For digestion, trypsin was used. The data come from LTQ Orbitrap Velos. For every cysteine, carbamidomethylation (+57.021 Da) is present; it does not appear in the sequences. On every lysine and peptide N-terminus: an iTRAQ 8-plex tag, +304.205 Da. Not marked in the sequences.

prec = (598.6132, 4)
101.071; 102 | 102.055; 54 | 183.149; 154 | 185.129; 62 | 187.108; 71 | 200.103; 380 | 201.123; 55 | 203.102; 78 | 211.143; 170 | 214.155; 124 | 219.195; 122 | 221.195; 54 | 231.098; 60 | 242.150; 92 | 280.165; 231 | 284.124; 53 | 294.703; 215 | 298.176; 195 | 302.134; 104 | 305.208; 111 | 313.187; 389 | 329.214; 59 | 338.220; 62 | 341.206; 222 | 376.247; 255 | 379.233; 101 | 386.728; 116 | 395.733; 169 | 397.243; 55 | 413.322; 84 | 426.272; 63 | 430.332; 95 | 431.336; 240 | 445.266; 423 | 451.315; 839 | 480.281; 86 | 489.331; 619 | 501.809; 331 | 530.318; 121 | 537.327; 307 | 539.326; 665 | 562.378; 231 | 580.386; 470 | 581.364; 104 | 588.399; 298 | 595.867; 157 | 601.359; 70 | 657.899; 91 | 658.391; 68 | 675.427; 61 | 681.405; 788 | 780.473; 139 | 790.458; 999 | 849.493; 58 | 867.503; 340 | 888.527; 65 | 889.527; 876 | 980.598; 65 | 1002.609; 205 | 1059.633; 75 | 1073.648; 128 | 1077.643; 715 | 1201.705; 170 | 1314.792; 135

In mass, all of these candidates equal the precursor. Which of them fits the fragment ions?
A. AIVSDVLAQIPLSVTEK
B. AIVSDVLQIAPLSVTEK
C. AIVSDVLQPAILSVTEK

A; AIVSDVLAQIPLSVTEK.

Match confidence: 0.99
Peak labels: 451.32 y(1) | 681.41 y(3) | 341.21 y(3) 2+ | 780.47 y(4) | 867.50 y(5) | 980.60 y(6) | 1077.64 y(7) | 539.33 y(7) 2+ | 595.87 y(8) 2+ | 376.25 b(1) | 489.33 b(2) | 588.40 b(3) | 675.43 b(4) | 790.46 b(5) | 889.53 b(6) | 1002.61 b(7) | 1073.65 b(8) | 1201.71 b(9) | 1314.79 b(10) | 849.49 y(5)-H2O | 1059.63 y(7)-H2O | 530.32 y(7)-H2O 2+ | 183.15 int. IP-CO | 185.13 int. LA | 187.11 int. VS | 200.10 int. AQ | 201.12 int. LS | 203.10 int. TE-CO | 211.14 int. IP | 214.16 int. QI-CO | 231.10 int. TE | 242.15 int. QI | 280.17 int. PLS-H2O | 284.12 int. VSD-H2O | 298.18 int. PLS | 302.13 int. VSD | 313.19 int. LAQ | 397.24 int. PLSV | 426.27 int. LAQI | 101.07 immonium Q | 102.06 immonium E